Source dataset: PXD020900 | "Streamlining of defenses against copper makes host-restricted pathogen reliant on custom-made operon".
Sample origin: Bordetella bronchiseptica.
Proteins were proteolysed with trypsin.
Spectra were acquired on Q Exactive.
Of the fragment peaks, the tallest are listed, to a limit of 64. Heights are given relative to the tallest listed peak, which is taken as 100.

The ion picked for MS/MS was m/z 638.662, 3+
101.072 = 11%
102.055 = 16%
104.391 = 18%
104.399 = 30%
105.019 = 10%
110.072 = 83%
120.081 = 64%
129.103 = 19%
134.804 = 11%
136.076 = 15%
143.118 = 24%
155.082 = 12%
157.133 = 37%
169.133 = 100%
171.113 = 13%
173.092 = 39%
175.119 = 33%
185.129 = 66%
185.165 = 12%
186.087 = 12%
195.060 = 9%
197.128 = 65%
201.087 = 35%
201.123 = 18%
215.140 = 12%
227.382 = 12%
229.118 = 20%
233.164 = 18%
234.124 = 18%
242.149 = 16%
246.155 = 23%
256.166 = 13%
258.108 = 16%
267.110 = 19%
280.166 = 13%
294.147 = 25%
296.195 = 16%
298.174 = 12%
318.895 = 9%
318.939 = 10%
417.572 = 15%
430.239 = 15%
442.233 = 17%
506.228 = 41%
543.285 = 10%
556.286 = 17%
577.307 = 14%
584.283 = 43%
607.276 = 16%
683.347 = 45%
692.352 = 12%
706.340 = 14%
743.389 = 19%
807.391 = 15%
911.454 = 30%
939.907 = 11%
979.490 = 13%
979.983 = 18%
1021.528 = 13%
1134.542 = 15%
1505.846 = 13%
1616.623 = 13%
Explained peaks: 102.055 = immonium E, 110.072 = immonium H, 120.081 = immonium F, 129.103 = y1-H2O+, 267.110 = b2+, 280.166 = int(PVT-H2O), 294.147 = y2+, 298.174 = int(PVT), 506.228 = y4+, 556.286 = a5+, 584.283 = b5+, 607.276 = y5+, 683.347 = b6+, 706.340 = y6+, 743.389 = y7-CH4SO+, 807.391 = y7+, 911.454 = b8+
Peptide call: HEFGIVIDPVTVTPDM(+15.99)K
Probability: 99%
Elemental formula: C86H136N20O27S
Intensity explained: 34%
Backbone bonds with an ion: 9 of 16
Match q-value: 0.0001
Protein: Inosine-5'-monophosphate dehydrogenase (guaB, A0ABR4REA7)
Species: Bordetella bronchiseptica
Stretches of unproven order: H1-E2, F3-I5, I7-D8, P9-V10, P14-D15, M16-K17